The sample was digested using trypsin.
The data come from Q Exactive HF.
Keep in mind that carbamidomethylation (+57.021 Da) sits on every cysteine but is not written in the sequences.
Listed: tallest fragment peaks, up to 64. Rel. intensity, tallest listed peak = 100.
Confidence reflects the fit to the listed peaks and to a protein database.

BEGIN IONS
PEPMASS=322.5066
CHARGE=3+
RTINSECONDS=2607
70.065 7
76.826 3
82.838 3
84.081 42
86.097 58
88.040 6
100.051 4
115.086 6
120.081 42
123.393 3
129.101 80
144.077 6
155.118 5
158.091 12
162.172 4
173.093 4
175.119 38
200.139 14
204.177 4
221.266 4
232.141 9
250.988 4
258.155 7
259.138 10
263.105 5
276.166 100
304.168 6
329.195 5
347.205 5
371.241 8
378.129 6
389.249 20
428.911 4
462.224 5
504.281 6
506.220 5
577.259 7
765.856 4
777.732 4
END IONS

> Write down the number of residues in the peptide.
Residue count: 8.

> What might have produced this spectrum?
AKFDDLTR
Probability: 98%
Runners-up: n/a

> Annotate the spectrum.
Imm-K-NH3 (84.081) | Imm-L/I (86.097) | Imm-D (88.040) | Imm-F (120.081) | y1-NH3 (158.091) | y1 (175.119) | b2 (200.139) | y2-H2O (258.155) | y2-NH3 (259.138) | y2 (276.166) | b3-H2O (329.195) | b3 (347.205) | y3-H2O (371.241) | int FDD (378.129) | y3 (389.249) | y4 (504.281) | int KFDD (506.220) | b5 (577.259)

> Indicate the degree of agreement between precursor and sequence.
Taking 322.5065 as the calculated m/z, the error equals +0.2 ppm.

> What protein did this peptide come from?
Chaperone protein DnaK (dnaK, Q04LY0, Streptococcus pneumoniae), residues 273 to 280.